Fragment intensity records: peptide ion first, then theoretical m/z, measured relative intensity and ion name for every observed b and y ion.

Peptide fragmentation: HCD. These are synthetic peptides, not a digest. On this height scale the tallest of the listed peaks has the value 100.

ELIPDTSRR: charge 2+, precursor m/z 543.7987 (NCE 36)
[175.119,35] [y1]
[243.134,78] [b2]
[260.154,42] [y4(2+)]
[317.667,2] [y5(2+)]
[331.220,1] [y2]
[356.218,3] [b3]
[366.193,100] [y6(2+)]
[418.252,3] [y3]
[422.735,21] [y7(2+)]
[479.277,9] [y8(2+)]
[519.300,19] [y4]
[634.327,5] [y5]
[669.345,3] [b6]
[731.379,56] [y6]
[844.464,3] [y7]
[912.479,4] [b8]

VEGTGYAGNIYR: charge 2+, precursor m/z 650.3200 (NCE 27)
[175.119,48] [y1]
[229.118,83] [b2]
[286.140,26] [b3]
[338.182,22] [y2]
[387.187,14] [b4]
[536.265,8] [y10(2+)]
[600.786,13] [y11(2+)]
[622.331,91] [y5]
[693.368,91] [y6]
[856.431,47] [y7]
[913.453,77] [y8]
[1014.500,19] [y9]
[1071.522,100] [y10]
[1200.564,12] [y11]

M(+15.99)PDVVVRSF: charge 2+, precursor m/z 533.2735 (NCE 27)
[166.086,7] [y1]
[245.095,35] [b2]
[253.118,10] [y2]
[304.182,2] [y5(2+)]
[360.122,16] [b3]
[407.218,9] [b7(2+)]
[409.219,44] [y3]
[411.229,2] [y7(2+)]
[450.734,12] [b8(2+)]
[459.191,34] [b4]
[459.756,48] [y8(2+)]
[508.288,89] [y4]
[558.259,15] [b5]
[607.356,100] [y5]
[657.328,5] [b6]
[706.425,59] [y6]
[813.429,3] [b7]
[821.452,70] [y7]
[900.461,2] [b8]
[918.504,43] [y8]